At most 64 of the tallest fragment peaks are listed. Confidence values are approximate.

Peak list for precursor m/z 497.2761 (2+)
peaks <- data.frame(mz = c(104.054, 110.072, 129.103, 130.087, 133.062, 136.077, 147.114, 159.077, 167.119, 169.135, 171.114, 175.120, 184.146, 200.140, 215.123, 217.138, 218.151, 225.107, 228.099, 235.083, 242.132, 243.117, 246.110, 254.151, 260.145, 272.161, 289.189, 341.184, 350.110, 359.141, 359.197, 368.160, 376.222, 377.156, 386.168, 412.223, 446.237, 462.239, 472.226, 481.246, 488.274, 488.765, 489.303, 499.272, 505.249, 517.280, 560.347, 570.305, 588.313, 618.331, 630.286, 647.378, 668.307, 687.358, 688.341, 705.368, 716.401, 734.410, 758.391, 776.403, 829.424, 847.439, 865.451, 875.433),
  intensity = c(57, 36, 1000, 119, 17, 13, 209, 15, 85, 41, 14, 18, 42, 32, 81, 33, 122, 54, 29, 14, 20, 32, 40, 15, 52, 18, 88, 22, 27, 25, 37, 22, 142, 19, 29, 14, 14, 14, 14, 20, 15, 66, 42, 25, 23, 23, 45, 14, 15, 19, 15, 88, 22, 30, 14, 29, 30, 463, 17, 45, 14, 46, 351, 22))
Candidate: KMSSALSAAK (99%)
Mods: none; Calculated monoisotopic mass: 992.5325 Da; Error: +5.2 ppm; Bonds covered: 9 of 9; Neutral mass: 992.538 Da; Order not fixed by the main ion series: none
Assigned peaks:
147.114	y1
218.151	y2
289.189	y3
376.222	y4
489.303	y5
560.347	y6
647.378	y7
734.410	y8
865.451	y9
260.145	b2
505.249	b5
618.331	b6
705.368	b7
776.403	b8
847.439	b9
129.103	y1-H2O
130.087	y1-NH3
200.140	y2-H2O
272.161	y3-NH3
359.197	y4-NH3
716.401	y8-H2O
242.132	b2-H2O
243.117	b2-NH3
687.358	b7-H2O
688.341	b7-NH3
758.391	b8-H2O
829.424	b9-H2O
488.274	parent-H2O^2
488.765	parent-NH3^2
159.077	int. SA
228.099	int. SSA-H2O
246.110	int. SSA
104.054	M immonium

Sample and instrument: The specimen is from Bombyx mori. Sample details: material: whole animal; time: egg, freshly laid (white); stage: egg. Cleaved with trypsin. Instrument = Orbitrap Exploris 480; fragmentation = HCD.